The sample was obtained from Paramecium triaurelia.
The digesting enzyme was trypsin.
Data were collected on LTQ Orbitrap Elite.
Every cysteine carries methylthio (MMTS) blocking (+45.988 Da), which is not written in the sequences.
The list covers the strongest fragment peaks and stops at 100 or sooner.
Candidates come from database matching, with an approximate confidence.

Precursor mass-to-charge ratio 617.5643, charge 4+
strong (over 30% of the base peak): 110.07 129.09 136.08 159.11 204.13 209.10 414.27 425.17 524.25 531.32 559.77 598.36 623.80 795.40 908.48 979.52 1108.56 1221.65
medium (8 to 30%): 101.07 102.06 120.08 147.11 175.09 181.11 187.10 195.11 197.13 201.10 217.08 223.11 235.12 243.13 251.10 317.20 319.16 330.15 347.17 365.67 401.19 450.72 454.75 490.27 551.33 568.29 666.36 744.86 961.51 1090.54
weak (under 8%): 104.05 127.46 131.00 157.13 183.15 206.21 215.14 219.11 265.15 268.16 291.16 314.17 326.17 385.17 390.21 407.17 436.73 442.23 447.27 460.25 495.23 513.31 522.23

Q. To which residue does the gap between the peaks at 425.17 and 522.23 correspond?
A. Measured gap 97.06 versus residue mass 97.05: a match to proline (P).

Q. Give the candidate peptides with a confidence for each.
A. HASEPHAAVFAQLEALEDHPLGK (0.99)

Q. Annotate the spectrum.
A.
147.11  y1+
204.13  y2+
414.27  y4+
551.33  y5+
666.36  y6+
795.40  y7+
908.48  y8+
454.75  y8++
979.52  y9+
490.27  y9++
1108.56  y10+
1221.65  y11+
209.10  b2+
425.17  b4+
522.23  b5+
330.15  b6++
365.67  b7++
401.19  b8++
450.72  b9++
524.25  b10++
559.77  b11++
623.80  b12++
744.86  b14++
961.51  y9-H2O+
1090.54  y10-H2O+
407.17  b4-H2O+
181.11  a2+
215.14  internal LE-CO
217.08  internal SE
219.11  internal FA
235.12  internal PH
243.13  internal LE
268.16  internal PLG
314.17  internal LEA
347.17  internal FAQ
442.23  internal AQLE
460.25  internal FAQL
101.07  Q immonium
110.07  H immonium
120.08  F immonium